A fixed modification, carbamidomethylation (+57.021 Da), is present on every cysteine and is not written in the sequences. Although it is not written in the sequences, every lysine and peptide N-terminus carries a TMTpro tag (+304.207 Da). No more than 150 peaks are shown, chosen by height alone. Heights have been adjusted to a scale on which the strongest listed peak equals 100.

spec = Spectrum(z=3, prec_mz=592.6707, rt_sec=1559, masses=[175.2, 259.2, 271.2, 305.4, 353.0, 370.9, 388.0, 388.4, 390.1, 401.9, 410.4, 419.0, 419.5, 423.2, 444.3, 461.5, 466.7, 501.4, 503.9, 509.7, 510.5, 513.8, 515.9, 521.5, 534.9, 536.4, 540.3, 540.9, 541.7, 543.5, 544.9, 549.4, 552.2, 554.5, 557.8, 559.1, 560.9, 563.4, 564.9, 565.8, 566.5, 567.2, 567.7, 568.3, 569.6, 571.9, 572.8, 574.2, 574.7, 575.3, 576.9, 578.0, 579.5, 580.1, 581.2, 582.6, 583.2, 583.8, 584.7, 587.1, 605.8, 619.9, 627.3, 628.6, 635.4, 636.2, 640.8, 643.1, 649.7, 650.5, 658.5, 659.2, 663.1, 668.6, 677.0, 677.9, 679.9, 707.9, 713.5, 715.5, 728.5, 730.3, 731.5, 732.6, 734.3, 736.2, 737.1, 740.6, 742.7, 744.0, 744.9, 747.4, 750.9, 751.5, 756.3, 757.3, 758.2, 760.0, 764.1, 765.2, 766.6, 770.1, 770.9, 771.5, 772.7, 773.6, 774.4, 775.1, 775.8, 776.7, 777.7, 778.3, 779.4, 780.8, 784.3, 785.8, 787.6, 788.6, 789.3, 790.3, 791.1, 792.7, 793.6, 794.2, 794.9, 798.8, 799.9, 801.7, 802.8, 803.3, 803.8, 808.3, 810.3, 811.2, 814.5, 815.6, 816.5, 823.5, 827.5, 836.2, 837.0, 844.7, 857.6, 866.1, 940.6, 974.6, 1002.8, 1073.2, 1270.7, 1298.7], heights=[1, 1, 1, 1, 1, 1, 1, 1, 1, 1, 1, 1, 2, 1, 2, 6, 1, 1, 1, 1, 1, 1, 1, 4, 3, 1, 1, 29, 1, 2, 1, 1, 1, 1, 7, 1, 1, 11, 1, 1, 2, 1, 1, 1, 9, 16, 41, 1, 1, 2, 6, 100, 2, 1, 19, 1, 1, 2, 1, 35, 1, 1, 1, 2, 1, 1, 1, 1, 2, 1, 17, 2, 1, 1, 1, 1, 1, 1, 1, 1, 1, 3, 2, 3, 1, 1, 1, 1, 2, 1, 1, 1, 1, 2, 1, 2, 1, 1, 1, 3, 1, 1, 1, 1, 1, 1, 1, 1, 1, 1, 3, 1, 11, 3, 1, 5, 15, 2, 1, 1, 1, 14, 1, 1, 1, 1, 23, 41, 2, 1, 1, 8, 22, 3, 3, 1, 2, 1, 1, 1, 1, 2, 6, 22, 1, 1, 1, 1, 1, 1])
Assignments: nothing assigned
Peptide: not identified
Observed mass: 1774.990 Da

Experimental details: This one is from Mus musculus. Proteomics part of a multi-omics study of retinal aging across nine genetically diverse mouse strains (C57BL/6J, 129S1/SvImJ, NZO/HlLtJ, WSB/EiJ, CAST/EiJ, PWK/PhJ, NOD/ShiLtJ, A/J, BALB/cJ) at 4, 12 and 18+ months in both sexes. Retinal samples were randomized into TMTpro 16-plex multiplexes with a pooled carrier channel, so each run mixes strains and ages. Digestion was done with trypsin. The spectra come from Orbitrap Eclipse, and fragmentation was by CID. MS2 resolution: low (0.5 m/z tolerance).